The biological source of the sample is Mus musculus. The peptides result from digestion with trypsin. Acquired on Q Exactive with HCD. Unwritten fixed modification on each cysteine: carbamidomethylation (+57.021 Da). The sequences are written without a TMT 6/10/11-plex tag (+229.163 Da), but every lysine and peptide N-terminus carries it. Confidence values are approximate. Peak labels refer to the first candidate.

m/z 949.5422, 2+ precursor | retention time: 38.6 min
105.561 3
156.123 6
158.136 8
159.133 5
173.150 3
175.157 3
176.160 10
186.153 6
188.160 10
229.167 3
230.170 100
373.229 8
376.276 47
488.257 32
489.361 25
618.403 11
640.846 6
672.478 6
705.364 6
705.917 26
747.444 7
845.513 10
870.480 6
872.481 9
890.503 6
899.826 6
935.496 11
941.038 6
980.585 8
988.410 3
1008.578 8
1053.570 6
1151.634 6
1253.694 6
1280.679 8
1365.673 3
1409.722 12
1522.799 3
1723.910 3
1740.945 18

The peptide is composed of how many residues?
9 residues in total.

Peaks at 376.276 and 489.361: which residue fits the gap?
A residue mass of 113.084, that of leucine or isoleucine (L/I), matches the observed gap of 113.085.

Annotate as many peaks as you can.
230.170: tag ion, 373.229: b1, 376.276: y1, 488.257: b2, 489.361: y2, 618.403: y3, 640.846: b6++, 705.364: b7++, 705.917: y7++, 747.444: y4, 845.513: b3, 890.503: y5, 980.585: a4, 1008.578: b4, 1053.570: y6, 1151.634: b5, 1280.679: b6, 1409.722: b7, 1522.799: b8

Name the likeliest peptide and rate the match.
E(me)DKYE(me)EEIK (fairly high)

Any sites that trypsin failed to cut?
Missed cleavages: 1; C-terminal to K3.

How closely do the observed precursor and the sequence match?
theoretical_mz=949.5399; error=+2.4 ppm.

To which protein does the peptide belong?
Tropomyosin beta chain (Tpm2, P58774), residues 218 to 226; the same sequence is also encoded elsewhere (other genes: 4).